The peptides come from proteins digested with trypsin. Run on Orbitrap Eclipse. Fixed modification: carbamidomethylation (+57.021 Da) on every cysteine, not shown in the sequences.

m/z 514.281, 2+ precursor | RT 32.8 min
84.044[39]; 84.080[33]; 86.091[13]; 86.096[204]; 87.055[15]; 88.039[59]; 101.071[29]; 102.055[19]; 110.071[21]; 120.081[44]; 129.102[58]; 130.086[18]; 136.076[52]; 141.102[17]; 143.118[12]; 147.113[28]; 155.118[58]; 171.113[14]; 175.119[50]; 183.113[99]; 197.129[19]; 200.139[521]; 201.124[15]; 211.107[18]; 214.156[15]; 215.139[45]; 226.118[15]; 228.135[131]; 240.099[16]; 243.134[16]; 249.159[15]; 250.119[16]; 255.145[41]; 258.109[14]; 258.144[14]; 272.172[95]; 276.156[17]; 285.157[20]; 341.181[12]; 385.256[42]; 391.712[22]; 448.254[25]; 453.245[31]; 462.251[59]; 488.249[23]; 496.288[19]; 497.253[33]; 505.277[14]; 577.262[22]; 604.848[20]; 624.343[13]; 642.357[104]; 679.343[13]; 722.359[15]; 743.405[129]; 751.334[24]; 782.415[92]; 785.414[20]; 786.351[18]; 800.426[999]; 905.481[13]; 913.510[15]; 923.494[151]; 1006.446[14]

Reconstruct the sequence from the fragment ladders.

The precursor's neutral mass is 1026.547 Da, given m/z 514.281 and charge 2+.

From a start of water plus a proton (19.018), the y ions read from the C-terminal end:
y1 175.119: +156.101 = R
y2 272.172: +97.053 = P
y3 385.256: +113.084 = L/I
y5 642.357: +257.101 = a gap that may be A + W, or C(+57.02) + P, or E + Q (this step gives no order)
y6 743.405: +101.048 = T
y7 800.426: +57.021 = G
y8 913.510: +113.084 = L/I
MH+ - last y ion: 114.04 = N

The b series is read from the N-terminus and starts from a proton (1.007):
b2 228.135: +227.128 = a gap that may be A + R, or L/I + N, or Q + V (this step gives no order)
b3 285.157: +57.022 = G

Sequence with mass gaps: NLGT{257.101}LPR. L = Leu or Ile.

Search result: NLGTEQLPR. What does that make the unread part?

Gap 257.101 -> EQ (257.101)
Total: 1026.546 Da calculated, 1026.547 Da from the precursor.

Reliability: 99%
Fragment annotation: y1+ 175.119 | y2+ 272.172 | y3+ 385.256 | y5+ 642.357 | y6+ 743.405 | y7+ 800.426 | y8+ 913.510 | b2+ 228.135 | b3+ 285.157 | y2-NH3+ 255.145 | y4-NH3+ 496.288 | y5-H2O+ 624.343 | y7-H2O+ 782.415 | y7-H2O++ 391.712 | y8-H2O++ 448.254 | b2-NH3+ 211.107 | a1+ 87.055 | a2+ 200.139 | precursor-H2O++ 505.277 | LG-CO internal 143.118 | LG internal 171.113 | EQ-H2O internal 240.099 | EQ internal 258.109 | imm. E-H2O 84.044 | imm. L/I 86.096 | imm. Q 101.071 | imm. E 102.055